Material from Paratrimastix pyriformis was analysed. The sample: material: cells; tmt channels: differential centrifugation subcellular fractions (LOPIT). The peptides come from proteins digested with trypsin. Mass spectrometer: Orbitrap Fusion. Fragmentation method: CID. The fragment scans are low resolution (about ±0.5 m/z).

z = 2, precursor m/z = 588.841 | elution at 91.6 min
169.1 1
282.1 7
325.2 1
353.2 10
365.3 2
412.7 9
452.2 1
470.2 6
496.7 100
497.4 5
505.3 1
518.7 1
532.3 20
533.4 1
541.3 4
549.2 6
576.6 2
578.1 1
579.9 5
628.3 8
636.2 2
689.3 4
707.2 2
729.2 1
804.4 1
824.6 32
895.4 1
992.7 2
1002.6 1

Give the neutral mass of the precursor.
The expression (m/z − 1.00728) × 2 evaluates to 1175.667 Da.

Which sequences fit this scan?
(ac)-AAPAPVSAPVVR
Match confidence: very strong, 99%

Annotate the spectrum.
282.1 b3; 353.2 b4; 412.7 y8++; 470.2 y4; 496.7 y10++; 532.3 y11++; 541.3 y5; 549.2 b6; 579.9 precursor-H2O++; 628.3 y6; 689.3 b8-H2O; 824.6 y8

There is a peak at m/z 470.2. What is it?
The identity of the m/z 470.2 peak is y4: the last 4 residues (PVVR), charge 1+.

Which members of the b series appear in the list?
b3, b4 and b6.